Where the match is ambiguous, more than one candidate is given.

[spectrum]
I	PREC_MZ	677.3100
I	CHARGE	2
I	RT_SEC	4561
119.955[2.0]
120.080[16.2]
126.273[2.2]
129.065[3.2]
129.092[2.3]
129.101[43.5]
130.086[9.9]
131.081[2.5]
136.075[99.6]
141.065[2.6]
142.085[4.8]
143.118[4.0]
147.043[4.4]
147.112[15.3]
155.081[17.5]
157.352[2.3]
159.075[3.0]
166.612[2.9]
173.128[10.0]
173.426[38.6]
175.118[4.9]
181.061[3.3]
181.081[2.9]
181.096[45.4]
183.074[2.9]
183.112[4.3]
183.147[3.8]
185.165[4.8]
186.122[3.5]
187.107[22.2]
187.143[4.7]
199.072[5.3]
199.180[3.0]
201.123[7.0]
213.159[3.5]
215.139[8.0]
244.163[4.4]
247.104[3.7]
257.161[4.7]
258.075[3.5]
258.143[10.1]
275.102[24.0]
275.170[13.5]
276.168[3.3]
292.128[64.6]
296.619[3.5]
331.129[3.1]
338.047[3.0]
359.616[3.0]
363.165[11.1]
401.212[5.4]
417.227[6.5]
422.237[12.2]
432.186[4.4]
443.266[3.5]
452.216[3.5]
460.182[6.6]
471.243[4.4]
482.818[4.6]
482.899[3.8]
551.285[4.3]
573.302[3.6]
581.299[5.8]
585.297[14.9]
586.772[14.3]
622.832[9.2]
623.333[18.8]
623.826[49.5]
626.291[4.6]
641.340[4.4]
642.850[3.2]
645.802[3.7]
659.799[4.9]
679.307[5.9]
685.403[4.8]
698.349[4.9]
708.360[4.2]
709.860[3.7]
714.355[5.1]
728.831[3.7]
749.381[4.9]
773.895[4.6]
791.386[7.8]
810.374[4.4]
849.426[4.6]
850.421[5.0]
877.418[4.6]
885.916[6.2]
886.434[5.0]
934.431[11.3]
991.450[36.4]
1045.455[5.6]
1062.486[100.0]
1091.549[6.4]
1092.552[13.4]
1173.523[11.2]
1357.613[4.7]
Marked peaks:
147.112: y1 +K
275.170: y2 +Q
422.237: y3 +F
585.297: y4 +Y
714.355: y5 +E
877.418: y6 +Y
934.431: y7 +G
991.450: y8 +G
1062.486: y9 +A
292.128: b2 +YQ
363.165: b3 +A
129.101: y1-H2O
130.086: y1-NH3
257.161: y2-H2O
258.143: y2-NH3
1045.455: y9-NH3
1173.523: y10-NH3
586.772: y10-H2O++
275.102: b2-NH3
460.182: b5-NH3
129.065: int AG
120.080: immonium F
136.075: immonium Y
Best hit: YQAGGYEYFQK
Probability correct: 99%
Modifications: none | Matched intensity: 52% | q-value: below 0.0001 | Protein match: ribose-phosphate diphosphokinase (prs, C0D0R2) | Neutral mass: 1352.605 Da

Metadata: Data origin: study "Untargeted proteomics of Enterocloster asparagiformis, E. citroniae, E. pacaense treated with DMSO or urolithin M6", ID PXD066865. Experimental condition: material: cell lysate; treatment: vehicle (DMSO); time: 4 h. Enzyme: trypsin. Spectra were acquired on Orbitrap Fusion.